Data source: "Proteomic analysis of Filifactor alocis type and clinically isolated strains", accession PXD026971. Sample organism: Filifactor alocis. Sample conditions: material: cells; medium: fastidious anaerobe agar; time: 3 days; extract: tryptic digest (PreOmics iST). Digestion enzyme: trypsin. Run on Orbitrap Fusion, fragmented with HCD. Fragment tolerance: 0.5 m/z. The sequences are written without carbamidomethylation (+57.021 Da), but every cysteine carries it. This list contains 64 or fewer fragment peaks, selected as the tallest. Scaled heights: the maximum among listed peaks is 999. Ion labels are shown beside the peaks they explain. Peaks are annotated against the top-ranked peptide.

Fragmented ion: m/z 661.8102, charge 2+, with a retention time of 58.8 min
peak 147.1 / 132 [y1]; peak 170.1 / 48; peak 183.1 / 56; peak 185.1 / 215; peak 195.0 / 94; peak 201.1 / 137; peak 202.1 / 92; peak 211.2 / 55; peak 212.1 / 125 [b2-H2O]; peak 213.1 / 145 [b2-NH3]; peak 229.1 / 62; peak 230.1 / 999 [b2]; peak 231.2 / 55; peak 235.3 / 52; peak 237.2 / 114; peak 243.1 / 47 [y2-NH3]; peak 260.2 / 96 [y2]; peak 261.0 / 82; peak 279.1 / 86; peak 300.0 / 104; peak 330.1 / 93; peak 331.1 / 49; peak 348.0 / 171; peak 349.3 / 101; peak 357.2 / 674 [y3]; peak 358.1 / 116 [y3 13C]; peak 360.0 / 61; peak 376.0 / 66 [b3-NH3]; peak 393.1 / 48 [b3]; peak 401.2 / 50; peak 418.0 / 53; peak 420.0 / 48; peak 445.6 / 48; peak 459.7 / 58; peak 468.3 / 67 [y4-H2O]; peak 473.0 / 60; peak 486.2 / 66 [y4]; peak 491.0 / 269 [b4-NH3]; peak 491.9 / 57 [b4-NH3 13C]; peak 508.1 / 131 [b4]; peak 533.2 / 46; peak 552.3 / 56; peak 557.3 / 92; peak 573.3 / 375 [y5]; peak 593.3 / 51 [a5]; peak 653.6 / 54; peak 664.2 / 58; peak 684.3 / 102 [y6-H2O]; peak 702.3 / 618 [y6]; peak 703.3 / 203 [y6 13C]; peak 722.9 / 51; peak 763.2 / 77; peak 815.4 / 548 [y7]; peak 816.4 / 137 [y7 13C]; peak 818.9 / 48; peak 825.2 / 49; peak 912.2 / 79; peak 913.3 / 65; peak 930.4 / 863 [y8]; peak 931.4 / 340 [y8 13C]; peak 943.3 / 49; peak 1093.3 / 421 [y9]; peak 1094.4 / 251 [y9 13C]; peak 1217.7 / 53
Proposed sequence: DNYDIESEPLK
Confidence: confident, 99%
Molecular formula: C57H87N13O23 | Precursor error: +1.6 ppm | Intensity explained: 71% | Bond coverage: 9 of 10 | Protein's organism: Filifactor alocis